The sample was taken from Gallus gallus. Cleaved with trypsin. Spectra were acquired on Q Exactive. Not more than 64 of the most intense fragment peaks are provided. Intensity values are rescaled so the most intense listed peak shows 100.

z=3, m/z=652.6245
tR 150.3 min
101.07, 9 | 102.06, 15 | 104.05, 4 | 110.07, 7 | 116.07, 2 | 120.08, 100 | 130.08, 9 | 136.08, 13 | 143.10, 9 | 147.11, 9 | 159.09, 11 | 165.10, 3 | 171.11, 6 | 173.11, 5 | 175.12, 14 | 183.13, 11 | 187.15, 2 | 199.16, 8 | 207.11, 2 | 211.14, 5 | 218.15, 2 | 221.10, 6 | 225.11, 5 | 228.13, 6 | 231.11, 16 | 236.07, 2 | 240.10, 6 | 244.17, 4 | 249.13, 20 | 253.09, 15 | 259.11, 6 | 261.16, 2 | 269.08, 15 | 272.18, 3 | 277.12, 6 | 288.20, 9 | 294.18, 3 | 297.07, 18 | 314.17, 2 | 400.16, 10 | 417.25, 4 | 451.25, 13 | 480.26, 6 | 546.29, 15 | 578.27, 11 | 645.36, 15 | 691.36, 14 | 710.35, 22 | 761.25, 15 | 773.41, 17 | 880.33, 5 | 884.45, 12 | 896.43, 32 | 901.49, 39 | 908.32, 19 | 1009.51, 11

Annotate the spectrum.
mz,ion
175.12,y1+ +R
288.20,y2+ +I
417.25,y3+ +E
546.29,y4+ +E
645.36,y5+ +V
773.41,y6+ +Q
253.09,b2+ +DH
400.16,b3+ +F
761.25,b6+ +MDD
908.32,b7+ +F
884.45,y7-NH3+
880.33,a7+
228.13,QV internal
101.07,imm. Q
102.06,imm. E
104.05,imm. M
110.07,imm. H
120.08,imm. F

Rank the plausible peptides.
{"DHFMDDFFQQVEEIR": "99%"}

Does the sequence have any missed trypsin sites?
Zero.

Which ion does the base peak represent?
It is imm. F at m/z 120.08: the immonium ion of phenylalanine.

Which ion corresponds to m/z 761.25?
m/z 761.25 corresponds to b6+, i.e. the first 6 residues (DHFMDD), charge 1+.